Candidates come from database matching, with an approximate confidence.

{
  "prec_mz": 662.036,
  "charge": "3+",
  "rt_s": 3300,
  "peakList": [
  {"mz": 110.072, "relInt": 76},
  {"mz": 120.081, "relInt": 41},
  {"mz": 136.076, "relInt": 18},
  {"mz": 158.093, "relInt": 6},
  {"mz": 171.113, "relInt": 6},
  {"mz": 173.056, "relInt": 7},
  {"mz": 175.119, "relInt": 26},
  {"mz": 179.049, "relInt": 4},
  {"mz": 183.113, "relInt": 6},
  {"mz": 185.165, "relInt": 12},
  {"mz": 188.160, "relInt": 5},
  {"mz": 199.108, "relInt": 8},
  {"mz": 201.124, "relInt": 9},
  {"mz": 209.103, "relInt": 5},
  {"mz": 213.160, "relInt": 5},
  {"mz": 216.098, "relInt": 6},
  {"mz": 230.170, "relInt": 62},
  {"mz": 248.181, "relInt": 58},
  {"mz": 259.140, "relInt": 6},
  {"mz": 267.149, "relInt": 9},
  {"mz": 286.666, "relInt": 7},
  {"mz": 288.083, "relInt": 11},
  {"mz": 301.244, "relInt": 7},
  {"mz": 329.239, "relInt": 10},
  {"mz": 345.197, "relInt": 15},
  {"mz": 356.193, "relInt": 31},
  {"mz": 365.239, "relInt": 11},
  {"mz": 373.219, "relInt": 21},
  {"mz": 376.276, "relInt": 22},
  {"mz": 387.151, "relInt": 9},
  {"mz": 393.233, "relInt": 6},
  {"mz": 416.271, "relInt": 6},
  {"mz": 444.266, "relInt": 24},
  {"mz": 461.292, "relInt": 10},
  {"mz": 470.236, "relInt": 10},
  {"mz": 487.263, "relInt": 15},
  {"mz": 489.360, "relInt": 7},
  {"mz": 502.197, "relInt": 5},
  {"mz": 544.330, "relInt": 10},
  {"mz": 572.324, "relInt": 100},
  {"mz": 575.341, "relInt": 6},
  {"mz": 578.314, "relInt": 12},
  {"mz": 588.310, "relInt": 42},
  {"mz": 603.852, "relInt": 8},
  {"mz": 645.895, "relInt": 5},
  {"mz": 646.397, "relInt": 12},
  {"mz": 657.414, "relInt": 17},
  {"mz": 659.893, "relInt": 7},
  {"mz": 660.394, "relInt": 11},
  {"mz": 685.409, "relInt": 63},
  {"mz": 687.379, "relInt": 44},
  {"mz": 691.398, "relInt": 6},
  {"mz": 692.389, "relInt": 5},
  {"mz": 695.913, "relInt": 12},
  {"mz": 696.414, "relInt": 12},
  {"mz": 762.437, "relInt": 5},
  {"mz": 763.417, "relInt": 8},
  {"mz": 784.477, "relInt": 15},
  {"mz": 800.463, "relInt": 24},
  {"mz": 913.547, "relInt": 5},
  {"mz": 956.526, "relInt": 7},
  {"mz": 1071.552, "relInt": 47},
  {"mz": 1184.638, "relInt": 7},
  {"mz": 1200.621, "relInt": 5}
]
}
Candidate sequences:
1. [TMT6plex]-DVQIVGDDLLVTNPTR | 0.99
Chemical formula: C83[13C]4H147N22[15N]O29
Monoisotopic mass: 1983.0840 Da
Intensity explained: 63%
Cleavages seen: 13 of 15
Species: Plasmodium falciparum
Order taken from the database: G6-D7, P14-T15
Peak labels: 158.093: y1-NH3, 171.113: internal PT-CO, 173.056: internal GD, 175.119: y1, 183.113: internal VT-H2O, 185.165: internal IV-CO, 199.108: internal PT, 201.124: internal VT, 213.160: internal IV, 216.098: internal TN, 230.170: tag ion, 259.140: y2-NH3, 288.083: internal GDD, 345.197: b1, 356.193: y3-NH3, 373.219: y3, 387.151: internal VGDD, 416.271: a2, 444.266: b2, 470.236: y4-NH3, 487.263: y4, 544.330: a3, 572.324: b3, 588.310: y5, 657.414: a4, 685.409: b4, 687.379: y6, 784.477: b5, 800.463: y7, 913.547: y8, 956.526: b7, 1071.552: b8, 1184.638: b9, 1200.621: y11

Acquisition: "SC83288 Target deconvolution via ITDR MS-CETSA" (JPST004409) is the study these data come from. Sample source (organism): Plasmodium falciparum. Conditions of this sample: run type: fraction series; material: live cells; treatment: SC83288 dose series and vehicle (DMSO); thermal challenge temperature: 37 °C; TMT channels: 10-point SC83288 concentration range and DMSO; fraction: 8. enzyme=trypsin. For these measurements the instrument was Q Exactive and fragmentation was done by HCD.